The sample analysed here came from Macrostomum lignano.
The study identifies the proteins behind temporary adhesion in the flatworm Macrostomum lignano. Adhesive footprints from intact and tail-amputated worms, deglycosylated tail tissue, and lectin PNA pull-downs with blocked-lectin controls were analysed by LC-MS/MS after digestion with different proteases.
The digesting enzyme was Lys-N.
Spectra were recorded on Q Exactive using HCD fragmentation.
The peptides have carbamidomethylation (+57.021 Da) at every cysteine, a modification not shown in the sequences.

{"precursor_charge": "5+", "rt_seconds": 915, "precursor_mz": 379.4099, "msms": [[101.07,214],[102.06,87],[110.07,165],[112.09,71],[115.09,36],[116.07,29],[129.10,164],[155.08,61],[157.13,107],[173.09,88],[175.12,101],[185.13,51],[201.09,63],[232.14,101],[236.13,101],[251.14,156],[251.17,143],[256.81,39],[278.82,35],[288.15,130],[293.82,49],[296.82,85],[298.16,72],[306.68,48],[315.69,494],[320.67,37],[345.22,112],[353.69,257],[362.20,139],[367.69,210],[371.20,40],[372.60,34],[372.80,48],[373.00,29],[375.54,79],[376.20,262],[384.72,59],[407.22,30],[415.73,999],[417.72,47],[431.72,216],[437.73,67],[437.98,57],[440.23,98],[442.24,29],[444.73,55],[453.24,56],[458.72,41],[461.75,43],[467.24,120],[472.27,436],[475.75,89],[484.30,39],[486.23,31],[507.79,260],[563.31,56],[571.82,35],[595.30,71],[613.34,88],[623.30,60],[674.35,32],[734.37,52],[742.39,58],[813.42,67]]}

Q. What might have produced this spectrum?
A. KNQRSHQAIAEERIGR
Confidence: 0.99
Other possibilities: none in contention

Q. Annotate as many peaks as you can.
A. 101.07 (immonium Q), 102.06 (immonium E), 110.07 (immonium H), 112.09 (immonium R-NH3), 157.13 (AI-CO internal), 173.09 (AE-CO internal), 175.12 (y1), 185.13 (AI internal), 201.09 (AE internal), 232.14 (y2), 251.14 (b6³⁺), 251.17 (y4²⁺), 293.82 (b7³⁺), 306.68 (y5-H2O²⁺), 315.69 (y5²⁺), 345.22 (y3), 367.69 (b6-NH3²⁺), 371.20 (b3), 376.20 (b6²⁺), 407.22 (y7-NH3²⁺), 415.73 (y7²⁺), 431.72 (b7-NH3²⁺), 440.23 (b7²⁺), 467.24 (b8-NH3²⁺), 472.27 (y8²⁺), 475.75 (b8²⁺), 484.30 (y4-NH3), 486.23 (AEER internal), 507.79 (y9²⁺), 563.31 (y10-NH3²⁺), 571.82 (y10²⁺), 613.34 (y5-NH3), 734.37 (b6-NH3), 742.39 (y6-NH3), 813.42 (y7-NH3)

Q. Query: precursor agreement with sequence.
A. The calculated value is m/z 379.4091, and the resulting error is +2.2 ppm.